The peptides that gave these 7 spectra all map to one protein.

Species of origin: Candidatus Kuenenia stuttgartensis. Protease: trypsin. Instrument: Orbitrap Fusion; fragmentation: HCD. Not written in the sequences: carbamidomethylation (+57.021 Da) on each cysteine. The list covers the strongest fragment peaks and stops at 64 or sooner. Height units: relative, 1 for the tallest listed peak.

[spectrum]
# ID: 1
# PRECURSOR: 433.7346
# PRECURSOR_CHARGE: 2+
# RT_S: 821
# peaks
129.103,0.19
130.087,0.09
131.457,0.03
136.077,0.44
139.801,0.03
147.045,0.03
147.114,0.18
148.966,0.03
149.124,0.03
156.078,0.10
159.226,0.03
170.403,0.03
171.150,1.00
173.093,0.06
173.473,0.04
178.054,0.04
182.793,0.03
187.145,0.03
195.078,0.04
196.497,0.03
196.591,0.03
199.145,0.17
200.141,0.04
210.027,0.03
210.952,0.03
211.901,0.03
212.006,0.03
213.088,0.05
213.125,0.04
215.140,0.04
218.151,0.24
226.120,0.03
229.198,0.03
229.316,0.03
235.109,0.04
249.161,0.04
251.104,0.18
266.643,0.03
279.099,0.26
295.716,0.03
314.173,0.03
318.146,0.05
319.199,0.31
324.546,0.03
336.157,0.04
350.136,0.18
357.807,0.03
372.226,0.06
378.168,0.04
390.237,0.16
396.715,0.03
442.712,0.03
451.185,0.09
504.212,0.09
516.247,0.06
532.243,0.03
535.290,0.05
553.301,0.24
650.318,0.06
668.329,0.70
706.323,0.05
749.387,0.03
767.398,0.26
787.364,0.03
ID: VVDYATAK (high, 99%)
Matched peaks:
y1-H2O	129.103
y1-NH3	130.087
Imm-Y	136.077
y1	147.114
a2	171.150
int AT	173.093
b2	199.145
y2-H2O	200.141
y2	218.151
int YA	235.109
int DY-CO	251.104
int DY	279.099
b3	314.173
int YAT-H2O	318.146
y3	319.199
int YAT	336.157
int DYA	350.136
y4-H2O	372.226
int VDY	378.168
y4	390.237
int DYAT	451.185
y5-H2O	535.290
y5	553.301
y6-H2O	650.318
y6	668.329
y7-H2O	749.387
y7	767.398

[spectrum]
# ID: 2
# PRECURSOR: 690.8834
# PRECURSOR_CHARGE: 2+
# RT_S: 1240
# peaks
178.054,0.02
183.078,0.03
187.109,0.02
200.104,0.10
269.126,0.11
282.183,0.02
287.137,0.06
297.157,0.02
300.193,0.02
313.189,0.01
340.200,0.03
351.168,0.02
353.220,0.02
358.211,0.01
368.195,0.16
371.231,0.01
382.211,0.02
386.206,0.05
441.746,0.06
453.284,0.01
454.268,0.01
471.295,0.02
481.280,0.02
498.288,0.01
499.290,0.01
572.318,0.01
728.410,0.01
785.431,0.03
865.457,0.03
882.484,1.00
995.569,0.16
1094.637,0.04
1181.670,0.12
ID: AQSVIPGGVNSPVR (high, 99%)
Matched peaks:
b2-NH3	183.078
int SV	187.109
b2	200.104
b3-H2O	269.126
int SVI-H2O	282.183
b3	287.137
int SVI	300.193
a4	358.211
b4-H2O	368.195
b4	386.206
y9++	441.746
a5	471.295
b5-H2O	481.280
y10++	498.288
b5	499.290
y5	572.318
y7	728.410
y8	785.431
y9-NH3	865.457
y9	882.484
y10	995.569
y11	1094.637
y12	1181.670

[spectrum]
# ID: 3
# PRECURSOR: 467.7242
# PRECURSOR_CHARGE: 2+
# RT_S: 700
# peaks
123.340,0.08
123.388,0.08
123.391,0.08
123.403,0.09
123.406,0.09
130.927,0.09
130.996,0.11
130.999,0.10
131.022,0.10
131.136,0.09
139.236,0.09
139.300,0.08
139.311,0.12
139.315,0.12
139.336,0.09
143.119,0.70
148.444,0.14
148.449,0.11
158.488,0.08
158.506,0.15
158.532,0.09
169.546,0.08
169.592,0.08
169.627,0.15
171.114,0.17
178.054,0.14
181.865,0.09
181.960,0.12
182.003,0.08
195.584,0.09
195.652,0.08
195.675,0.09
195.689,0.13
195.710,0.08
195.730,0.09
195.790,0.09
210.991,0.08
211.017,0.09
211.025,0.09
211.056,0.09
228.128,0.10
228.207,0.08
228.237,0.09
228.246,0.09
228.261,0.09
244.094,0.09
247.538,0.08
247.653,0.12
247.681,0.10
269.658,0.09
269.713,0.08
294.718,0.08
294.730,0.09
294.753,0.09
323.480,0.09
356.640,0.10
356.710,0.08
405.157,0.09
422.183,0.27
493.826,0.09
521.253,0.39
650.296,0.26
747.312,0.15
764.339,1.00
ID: AVNEVCSR (high, 98%)
Matched peaks:
a2	143.119
b2	171.114
y3-NH3	405.157
y3	422.183
y4	521.253
y5	650.296
y6-NH3	747.312
y6	764.339

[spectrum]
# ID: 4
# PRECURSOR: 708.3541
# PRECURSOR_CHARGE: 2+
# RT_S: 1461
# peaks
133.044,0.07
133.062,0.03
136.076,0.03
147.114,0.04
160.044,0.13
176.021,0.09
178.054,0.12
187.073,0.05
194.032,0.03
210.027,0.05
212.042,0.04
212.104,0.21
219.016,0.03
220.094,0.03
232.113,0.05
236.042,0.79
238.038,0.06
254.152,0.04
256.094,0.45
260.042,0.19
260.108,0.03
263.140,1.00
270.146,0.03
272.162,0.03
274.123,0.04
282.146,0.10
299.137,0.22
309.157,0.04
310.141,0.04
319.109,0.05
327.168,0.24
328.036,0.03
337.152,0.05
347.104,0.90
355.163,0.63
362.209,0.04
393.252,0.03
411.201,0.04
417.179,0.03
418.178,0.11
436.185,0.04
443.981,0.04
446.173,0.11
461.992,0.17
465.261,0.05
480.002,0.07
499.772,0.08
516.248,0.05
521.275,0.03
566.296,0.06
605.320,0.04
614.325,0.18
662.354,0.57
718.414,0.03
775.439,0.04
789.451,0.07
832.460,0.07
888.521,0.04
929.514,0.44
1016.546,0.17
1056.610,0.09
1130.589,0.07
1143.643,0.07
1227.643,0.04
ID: GMPNSPGIPGDFVK (high, 99%)
Matched peaks:
y1	147.114
int PNS	299.137
y3	393.252
int PGDF	417.179
y9++	465.261
y10-H2O++	499.772
int PGDFV	516.248
int PNSPGI	566.296
y12-H2O++	605.320
y12++	614.325
y6	662.354
y7	775.439
y8	832.460
y9	929.514
y10	1016.546
y11	1130.589
y12	1227.643

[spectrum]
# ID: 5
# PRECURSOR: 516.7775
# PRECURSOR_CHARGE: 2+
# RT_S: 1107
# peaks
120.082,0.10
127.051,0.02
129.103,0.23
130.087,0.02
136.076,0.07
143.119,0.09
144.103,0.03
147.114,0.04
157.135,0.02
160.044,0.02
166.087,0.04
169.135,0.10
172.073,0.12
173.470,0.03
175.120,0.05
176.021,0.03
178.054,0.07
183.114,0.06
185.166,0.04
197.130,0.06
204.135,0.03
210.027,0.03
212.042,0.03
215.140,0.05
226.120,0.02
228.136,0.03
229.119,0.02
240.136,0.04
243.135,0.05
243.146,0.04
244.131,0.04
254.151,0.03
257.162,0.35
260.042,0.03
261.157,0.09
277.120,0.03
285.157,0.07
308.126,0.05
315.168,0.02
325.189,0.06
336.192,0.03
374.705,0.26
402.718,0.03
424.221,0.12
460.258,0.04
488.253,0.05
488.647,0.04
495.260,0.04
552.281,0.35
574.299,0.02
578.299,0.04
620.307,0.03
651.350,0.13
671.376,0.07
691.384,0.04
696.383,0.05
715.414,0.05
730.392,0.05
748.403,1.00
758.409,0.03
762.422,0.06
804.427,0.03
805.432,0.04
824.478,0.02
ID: GGGLPVGAYGGK (high, 99%)
Matched peaks:
y1-H2O	129.103
y1-NH3	130.087
Imm-Y	136.076
y1	147.114
int PV-CO	169.135
b3	172.073
int PV	197.130
y2	204.135
int GGL	228.136
y3-H2O	243.146
y3-NH3	244.131
int PVG	254.151
a4	257.162
y3	261.157
b4	285.157
int GGLP	325.189
y8++	374.705
y4	424.221
int PVGAY	488.253
y5	495.260
y6	552.281
y7	651.350
y8	748.403

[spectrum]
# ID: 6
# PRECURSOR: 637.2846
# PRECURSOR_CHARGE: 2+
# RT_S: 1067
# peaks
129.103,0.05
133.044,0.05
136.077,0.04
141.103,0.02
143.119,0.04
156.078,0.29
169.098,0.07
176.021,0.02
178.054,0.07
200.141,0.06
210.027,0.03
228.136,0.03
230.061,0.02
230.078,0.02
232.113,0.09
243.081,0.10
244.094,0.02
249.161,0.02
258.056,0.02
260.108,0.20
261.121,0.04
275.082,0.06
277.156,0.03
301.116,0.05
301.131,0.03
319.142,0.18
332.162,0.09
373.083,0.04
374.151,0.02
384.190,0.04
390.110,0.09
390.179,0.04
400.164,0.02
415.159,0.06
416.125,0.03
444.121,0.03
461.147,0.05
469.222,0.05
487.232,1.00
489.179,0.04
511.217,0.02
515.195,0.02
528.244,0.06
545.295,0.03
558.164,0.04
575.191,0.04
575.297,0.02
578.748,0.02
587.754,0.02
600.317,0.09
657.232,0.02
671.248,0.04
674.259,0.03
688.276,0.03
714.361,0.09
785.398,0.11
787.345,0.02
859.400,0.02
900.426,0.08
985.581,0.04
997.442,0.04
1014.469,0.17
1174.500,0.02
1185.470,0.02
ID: VCNDANIPAYH (high, 99%)
Matched peaks:
Imm-C(cam)	133.044
Imm-Y	136.077
int PA-CO	141.103
y1	156.078
int PA	169.098
int NI-CO	200.141
int NI	228.136
int ND	230.078
a2	232.113
b2	260.108
int CN	275.082
int NDA	301.116
y2-H2O	301.131
y2	319.142
int PAY	332.162
b3	374.151
int CND	390.110
y3	390.179
int NDAN	415.159
int CNDA	461.147
y4-H2O	469.222
y4	487.232
b4	489.179
y10-H2O++	578.748
y10++	587.754
y5	600.317
b6-NH3	657.232
b6	674.259
y6	714.361
y7	785.398
b7	787.345
y8	900.426
y9-NH3	997.442
y9	1014.469
y10	1174.500

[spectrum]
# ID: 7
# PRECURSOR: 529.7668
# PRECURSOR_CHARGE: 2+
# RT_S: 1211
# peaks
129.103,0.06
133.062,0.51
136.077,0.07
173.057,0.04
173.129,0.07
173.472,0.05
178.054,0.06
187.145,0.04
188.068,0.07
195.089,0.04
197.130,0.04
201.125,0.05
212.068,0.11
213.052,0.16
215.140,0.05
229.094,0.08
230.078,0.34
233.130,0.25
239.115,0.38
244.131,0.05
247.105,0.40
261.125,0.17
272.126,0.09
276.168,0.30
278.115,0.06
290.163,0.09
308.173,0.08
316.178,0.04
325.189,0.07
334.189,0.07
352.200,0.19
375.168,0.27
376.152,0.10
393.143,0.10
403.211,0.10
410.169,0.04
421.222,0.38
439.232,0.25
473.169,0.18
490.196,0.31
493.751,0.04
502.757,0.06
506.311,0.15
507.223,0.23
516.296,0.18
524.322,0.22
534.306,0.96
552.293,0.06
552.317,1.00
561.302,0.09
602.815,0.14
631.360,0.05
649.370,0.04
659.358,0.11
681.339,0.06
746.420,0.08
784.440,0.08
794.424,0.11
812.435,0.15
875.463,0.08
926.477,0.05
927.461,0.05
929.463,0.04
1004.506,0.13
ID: HTISLPYNN (high, 99%)
Matched peaks:
y1	133.062
Imm-Y	136.077
int IS-CO	173.129
int TI-CO	187.145
int TI-H2O	197.130
int IS	201.125
int TI	215.140
y2-H2O	229.094
y2-NH3	230.078
int PY-CO	233.130
b2	239.115
y2	247.105
int PY	261.125
int YN	278.115
b6++	325.189
b3-H2O	334.189
b3	352.200
int PYN	375.168
y3-NH3	393.143
y3	410.169
b4-H2O	421.222
b4	439.232
y4-NH3	490.196
y4	507.223
a5	524.322
b5-H2O	534.306
b5	552.317
b6-H2O	631.360
b6	649.370
a7	784.440
b7-H2O	794.424
b7	812.435
b8	926.477

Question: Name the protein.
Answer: Glutamate-1-semialdehyde 2,1-aminomutase (hemL, Q1Q3G1, Kuenenia stuttgartiensis).

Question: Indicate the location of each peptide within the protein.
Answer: AQSVIPGGVNSPVR (40-53), GMPNSPGIPGDFVK (190-203), HTISLPYNN (204-212), AVNEVCSR (215-222), GGGLPVGAYGGK (297-308), VCNDANIPAYH (367-377), VVDYATAK (393-400).

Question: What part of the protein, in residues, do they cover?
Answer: They cover 17% of the protein, 76 of its 454 residues.